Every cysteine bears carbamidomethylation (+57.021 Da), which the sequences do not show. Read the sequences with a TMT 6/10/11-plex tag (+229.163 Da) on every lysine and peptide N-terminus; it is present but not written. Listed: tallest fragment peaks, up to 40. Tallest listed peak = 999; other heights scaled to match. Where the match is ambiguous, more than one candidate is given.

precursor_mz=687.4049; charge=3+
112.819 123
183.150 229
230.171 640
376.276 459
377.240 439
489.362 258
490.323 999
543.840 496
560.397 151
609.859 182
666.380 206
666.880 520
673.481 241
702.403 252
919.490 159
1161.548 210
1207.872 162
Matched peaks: 376.276 (y1); 489.362 (y2); 560.397 (y3); 673.481 (y4); 377.240 (b1); 490.323 (b2); 702.403 (b4); 230.171 (tag ion)
Leading candidate: FIPDTDDQIILALK
P(correct): 99%
Alternatives: none found
Monoisotopic mass: 2059.1971 Da
Precursor mass error: -2.0 ppm
Explained intensity: 60%
Bond coverage: 7 of 13
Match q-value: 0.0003
Source protein: Soluble calcium-activated nucleotidase 1 (cant1b, A0A8M3AXZ6)
Neutral mass: 2059.193 Da

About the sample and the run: This sample is of Danio rerio origin. Sample details: material: liver; time: 21 days exposure. Proteins were cut into peptides with trypsin. Run on Q Exactive.